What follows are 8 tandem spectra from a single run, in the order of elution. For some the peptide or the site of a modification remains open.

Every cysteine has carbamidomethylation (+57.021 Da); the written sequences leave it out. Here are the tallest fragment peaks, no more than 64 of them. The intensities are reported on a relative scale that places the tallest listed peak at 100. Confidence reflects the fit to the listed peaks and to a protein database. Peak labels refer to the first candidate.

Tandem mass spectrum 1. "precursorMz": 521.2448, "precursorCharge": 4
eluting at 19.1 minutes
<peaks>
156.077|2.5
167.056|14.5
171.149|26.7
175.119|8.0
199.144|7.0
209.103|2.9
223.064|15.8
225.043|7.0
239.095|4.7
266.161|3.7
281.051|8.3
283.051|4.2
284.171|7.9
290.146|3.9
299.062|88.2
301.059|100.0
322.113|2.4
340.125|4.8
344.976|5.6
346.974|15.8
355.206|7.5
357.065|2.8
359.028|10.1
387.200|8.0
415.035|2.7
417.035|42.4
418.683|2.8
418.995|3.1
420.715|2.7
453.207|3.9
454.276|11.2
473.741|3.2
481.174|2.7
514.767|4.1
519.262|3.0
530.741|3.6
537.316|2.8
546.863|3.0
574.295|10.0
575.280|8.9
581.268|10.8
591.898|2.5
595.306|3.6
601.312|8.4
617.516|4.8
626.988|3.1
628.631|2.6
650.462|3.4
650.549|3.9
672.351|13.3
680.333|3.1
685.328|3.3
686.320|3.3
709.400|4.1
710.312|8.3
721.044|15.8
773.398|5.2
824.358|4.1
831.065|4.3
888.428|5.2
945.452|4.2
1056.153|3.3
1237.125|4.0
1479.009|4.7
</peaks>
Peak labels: 284.17 (y2 +HK), 355.21 (y3 +A), 454.28 (y4 +V), 601.31 (y5 +M[Oxidation]), 672.35 (y6 +A), 773.40 (y7 +T), 387.20 (y7++), 888.43 (y8 +D), 945.45 (y9 +G), 530.74 (y10++ +N[Deamidated]), 199.14 (b2 +VV), 266.16 (y2-H2O), 537.32 (y5-CH4SO), 709.40 (y7-CH4SO), 171.15 (a2)
Call: VVSDHLQENN[Deamidated]GDTAM[Oxidation]VAHK
How sure: 85%
Not ruled out: other (15%)
PTMs: deamidation on N10 and oxidation on M15 | Precursor error: +0.8 ppm

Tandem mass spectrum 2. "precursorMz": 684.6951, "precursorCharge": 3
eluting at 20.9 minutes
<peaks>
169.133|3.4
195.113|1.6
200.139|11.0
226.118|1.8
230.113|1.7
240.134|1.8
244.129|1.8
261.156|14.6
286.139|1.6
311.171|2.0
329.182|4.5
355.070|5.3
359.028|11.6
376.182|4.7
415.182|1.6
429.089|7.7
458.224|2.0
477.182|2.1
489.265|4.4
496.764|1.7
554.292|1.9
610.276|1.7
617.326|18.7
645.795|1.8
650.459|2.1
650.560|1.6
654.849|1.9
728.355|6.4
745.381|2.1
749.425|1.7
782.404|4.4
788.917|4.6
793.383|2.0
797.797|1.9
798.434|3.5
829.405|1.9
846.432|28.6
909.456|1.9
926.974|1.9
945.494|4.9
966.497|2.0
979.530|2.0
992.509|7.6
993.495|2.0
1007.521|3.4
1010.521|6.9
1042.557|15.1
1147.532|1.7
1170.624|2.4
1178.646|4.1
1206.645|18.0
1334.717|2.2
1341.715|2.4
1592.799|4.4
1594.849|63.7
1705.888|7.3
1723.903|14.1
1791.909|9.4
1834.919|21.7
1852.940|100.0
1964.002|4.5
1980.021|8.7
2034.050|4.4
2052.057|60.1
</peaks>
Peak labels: 261.16 (y2 +NK), 376.18 (y3 +D), 489.27 (y4 +L), 617.33 (y6 +GA), 745.38 (y7 +Q), 846.43 (y8 +T), 945.49 (y9 +V), 1042.56 (y10 +P), 1594.85 (y15), 1723.90 (y16 +E), 1852.94 (y17 +E), 926.97 (y17++), 200.14 (b2 +AK), 329.18 (b3 +E), 458.22 (b4 +E), 1010.52 (b9), 554.29 (b10++ +P), 1206.65 (b11 +V), 782.40 (b15++), 1791.91 (b17 +LD), 244.13 (y2-NH3), 728.36 (y7-NH3), 829.41 (y8-NH3), 788.92 (y15-H2O++), 1705.89 (y16-H2O), 1834.92 (y17-H2O), 1964.00 (y18-NH3), 311.17 (b3-H2O), 992.51 (b9-H2O), 993.50 (b9-NH3), 496.76 (b9-H2O++), 1178.65 (a11), 2052.06 (parent), 230.11 (internal-TQ), 286.14 (internal-PST)
Call: AKEEPR[Methyl]PSTPVTQGALDNK
How sure: 70%
Not ruled out: other (30%)

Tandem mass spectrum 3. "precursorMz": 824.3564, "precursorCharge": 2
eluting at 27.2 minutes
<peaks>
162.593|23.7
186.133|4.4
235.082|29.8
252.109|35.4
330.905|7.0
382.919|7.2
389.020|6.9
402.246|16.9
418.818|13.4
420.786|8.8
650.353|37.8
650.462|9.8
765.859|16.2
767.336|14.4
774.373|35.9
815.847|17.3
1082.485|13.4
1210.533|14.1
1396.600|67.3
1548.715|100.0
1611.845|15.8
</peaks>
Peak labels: 402.25 (y3 +NIR), 1082.49 (y8), 1210.53 (y9 +Q), 1396.60 (y10 +W), 767.34 (y11++ +H), 252.11 (b2 +NH), 235.08 (b2-NH3), 815.85 (parent-NH3++)
Call: NHWQCQYNN[Deamidated]NIR
How sure: 75%
Not ruled out: NHWQCQYN[Deamidated]NNIR (10%); other (15%)
The doubt is over which residue is modified.

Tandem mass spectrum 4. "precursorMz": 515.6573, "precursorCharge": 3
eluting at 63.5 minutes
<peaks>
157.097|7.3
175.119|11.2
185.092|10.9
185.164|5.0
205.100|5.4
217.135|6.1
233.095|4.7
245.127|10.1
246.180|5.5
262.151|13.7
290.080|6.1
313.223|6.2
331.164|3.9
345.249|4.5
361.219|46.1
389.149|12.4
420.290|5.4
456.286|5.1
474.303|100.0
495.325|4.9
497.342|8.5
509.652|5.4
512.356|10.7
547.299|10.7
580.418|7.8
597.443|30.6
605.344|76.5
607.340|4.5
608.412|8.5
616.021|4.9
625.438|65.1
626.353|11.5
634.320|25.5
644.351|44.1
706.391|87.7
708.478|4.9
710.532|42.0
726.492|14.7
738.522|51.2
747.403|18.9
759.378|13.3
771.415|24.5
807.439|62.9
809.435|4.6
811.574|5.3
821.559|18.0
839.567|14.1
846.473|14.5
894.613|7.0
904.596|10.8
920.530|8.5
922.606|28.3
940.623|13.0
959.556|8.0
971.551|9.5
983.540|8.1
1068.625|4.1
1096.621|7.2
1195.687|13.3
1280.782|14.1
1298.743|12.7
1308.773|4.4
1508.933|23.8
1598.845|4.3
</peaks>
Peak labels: 175.12 (y1 +R), 262.15 (y2 +S), 361.22 (y3 +V), 474.30 (y4 +L), 605.34 (y5 +M), 706.39 (y6 +T), 807.44 (y7 +T), 920.53 (y8 +L), 512.36 (b5), 625.44 (b6 +I), 313.22 (b6++), 738.52 (b7 +L), 839.57 (b8 +T), 420.29 (b8++), 940.62 (b9 +T), 245.13 (y2-NH3), 495.33 (b5-NH3), 608.41 (b6-NH3), 821.56 (b8-H2O), 922.61 (b9-H2O), 597.44 (a6), 710.53 (a7), 811.57 (a8), 509.65 (parent-H2O+++), 205.10 (internal-TM-CO), 233.10 (internal-TM)
Call: KLK[Methyl]GAILTTMLVSR
How sure: 45%
Not ruled out: K[Methyl]LKGAILTTMLVSR (45%); other (10%)
The doubt is over which residue is modified.

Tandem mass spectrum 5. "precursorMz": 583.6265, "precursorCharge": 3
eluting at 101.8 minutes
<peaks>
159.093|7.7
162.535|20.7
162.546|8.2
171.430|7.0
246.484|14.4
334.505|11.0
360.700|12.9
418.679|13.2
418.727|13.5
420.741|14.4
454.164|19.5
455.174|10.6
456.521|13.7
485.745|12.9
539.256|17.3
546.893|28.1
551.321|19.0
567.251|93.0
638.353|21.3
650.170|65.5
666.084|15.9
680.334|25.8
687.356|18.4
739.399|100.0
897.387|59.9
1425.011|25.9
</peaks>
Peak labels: 551.32 (y5), 638.35 (y6 +S), 739.40 (y7 +T), 454.16 (b4), 567.25 (b5 +I), 680.33 (b6 +I), 897.39 (b8 +CG), 539.26 (a5)
Call: SHDNIICGITSVAFSK
How sure: 90%
PTMs: only the fixed ones | Precursor error: +0.8 ppm

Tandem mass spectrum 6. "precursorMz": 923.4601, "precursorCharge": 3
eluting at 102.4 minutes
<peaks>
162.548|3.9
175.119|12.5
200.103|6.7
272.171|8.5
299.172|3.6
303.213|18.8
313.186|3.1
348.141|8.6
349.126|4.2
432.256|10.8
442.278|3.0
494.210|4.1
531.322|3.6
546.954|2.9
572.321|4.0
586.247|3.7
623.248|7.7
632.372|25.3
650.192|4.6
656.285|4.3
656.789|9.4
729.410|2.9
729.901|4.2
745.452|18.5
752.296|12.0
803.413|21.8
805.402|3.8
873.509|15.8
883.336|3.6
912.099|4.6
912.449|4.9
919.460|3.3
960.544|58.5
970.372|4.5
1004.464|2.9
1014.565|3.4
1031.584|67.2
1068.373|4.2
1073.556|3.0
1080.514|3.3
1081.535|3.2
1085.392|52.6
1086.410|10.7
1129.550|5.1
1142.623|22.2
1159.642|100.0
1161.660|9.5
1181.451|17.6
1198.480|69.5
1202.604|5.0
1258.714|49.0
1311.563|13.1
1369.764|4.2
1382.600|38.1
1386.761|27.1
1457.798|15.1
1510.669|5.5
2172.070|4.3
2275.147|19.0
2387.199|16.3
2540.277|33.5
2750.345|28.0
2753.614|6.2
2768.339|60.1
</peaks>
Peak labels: 175.12 (y1 +R), 303.21 (y2 +K), 432.26 (y3 +E), 531.32 (y4 +V), 632.37 (y5 +T), 745.45 (y6 +I), 873.51 (y7 +Q), 960.54 (y8 +S), 1031.58 (y9 +A), 1159.64 (y10 +Q), 1258.71 (y11 +V), 1386.76 (y12 +Q), 1457.80 (y13 +A), 729.41 (y13++), 1073.56 (y19++), 2275.15 (y20 +E), 2540.28 (y22 +HQ), 494.21 (b4), 623.25 (b5 +E), 752.30 (b6 +E), 883.34 (b7 +M), 970.37 (b8 +S), 1085.39 (b9 +D), 1198.48 (b10 +L), 1311.56 (b11 +L), 656.29 (b11++), 1382.60 (b12 +A), 1510.67 (b13 +Q), 1014.57 (y9-NH3), 1142.62 (y10-NH3), 348.14 (b3-H2O), 349.13 (b3-NH3), 1068.37 (b9-NH3), 1181.45 (b10-NH3), 200.10 (internal-AQ), 299.17 (internal-AQV), 313.19 (internal-LAQ)
Call: NNHQEEMSDLLAQVQASQITVEKR
How sure: 75%
Not ruled out: other (25%)

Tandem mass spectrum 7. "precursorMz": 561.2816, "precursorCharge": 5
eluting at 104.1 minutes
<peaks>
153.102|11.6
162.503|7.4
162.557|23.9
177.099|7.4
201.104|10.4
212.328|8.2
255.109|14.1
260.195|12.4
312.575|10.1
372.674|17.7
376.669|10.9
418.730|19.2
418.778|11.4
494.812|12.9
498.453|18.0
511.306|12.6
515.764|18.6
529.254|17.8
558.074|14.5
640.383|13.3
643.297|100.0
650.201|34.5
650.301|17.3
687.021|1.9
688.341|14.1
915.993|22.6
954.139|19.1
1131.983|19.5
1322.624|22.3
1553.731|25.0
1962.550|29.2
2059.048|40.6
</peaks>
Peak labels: no ion series assigned
Call: unidentified

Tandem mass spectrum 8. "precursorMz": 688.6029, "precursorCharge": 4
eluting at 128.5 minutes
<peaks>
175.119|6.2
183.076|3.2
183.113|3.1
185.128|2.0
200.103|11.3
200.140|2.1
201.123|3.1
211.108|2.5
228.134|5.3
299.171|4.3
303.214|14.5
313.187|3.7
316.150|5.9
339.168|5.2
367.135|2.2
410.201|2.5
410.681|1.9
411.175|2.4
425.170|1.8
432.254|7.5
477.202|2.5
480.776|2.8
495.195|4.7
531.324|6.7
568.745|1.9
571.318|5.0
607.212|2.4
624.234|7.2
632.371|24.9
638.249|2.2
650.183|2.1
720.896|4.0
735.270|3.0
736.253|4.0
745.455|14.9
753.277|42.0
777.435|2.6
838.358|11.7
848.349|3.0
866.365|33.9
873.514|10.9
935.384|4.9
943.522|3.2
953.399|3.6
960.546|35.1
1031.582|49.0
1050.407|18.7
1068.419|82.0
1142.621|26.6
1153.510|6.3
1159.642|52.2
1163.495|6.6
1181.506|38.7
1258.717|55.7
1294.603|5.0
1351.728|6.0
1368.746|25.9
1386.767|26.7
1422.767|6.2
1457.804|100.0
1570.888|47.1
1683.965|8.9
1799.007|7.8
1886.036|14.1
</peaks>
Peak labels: 175.12 (y1 +R), 303.21 (y2 +K), 432.25 (y3 +E), 531.32 (y4 +V), 632.37 (y5 +T), 745.46 (y6 +I), 873.51 (y7 +Q), 960.55 (y8 +S), 480.78 (y8++), 1031.58 (y9 +A), 1159.64 (y10 +Q), 1258.72 (y11 +V), 1386.77 (y12 +Q), 1457.80 (y13 +A), 1570.89 (y14 +L), 1683.97 (y15 +L), 1799.01 (y16 +D), 1886.04 (y17 +S), 943.52 (y17++), 367.14 (b3 +N[Deamidated]NH), 495.20 (b4 +Q), 624.23 (b5 +E), 753.28 (b6 +E), 866.37 (b7 +I), 953.40 (b8 +S), 477.20 (b8++), 1068.42 (b9 +D), 1181.51 (b10 +L), 1142.62 (y10-NH3), 571.32 (y10-H2O++), 1368.75 (y12-H2O), 720.90 (y13-NH3++), 777.44 (y14-NH3++), 607.21 (b5-NH3), 735.27 (b6-H2O), 736.25 (b6-NH3), 848.35 (b7-H2O), 425.17 (b7-NH3++), 935.38 (b8-H2O), 1050.41 (b9-H2O), 1163.50 (b10-H2O), 1153.51 (a10), 183.11 (internal-IS-H2O), 185.13 (internal-LA), 200.10 (internal-AQ), 200.14 (internal-QV-CO), 201.12 (internal-IS), 228.13 (internal-QV), 299.17 (internal-AQV), 313.19 (internal-LAQ), 316.15 (internal-ISD)
Call: N[Deamidated]NHQEEISDLLAQVQASQITVEKR
How sure: 55%
Not ruled out: NN[Deamidated]HQEEISDLLAQVQASQITVEKR (45%)
The doubt is over which residue is modified.

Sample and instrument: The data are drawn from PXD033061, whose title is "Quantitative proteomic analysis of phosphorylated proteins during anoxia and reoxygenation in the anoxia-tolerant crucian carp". The sample was taken from Carassius carassius. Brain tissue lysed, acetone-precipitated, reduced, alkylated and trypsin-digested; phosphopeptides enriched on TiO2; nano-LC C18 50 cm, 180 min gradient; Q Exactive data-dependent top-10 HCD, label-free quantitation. The sample: material: brain; extract: phosphopeptides (TiO2 enrichment). Protease: trypsin. Instrument of acquisition: Q Exactive.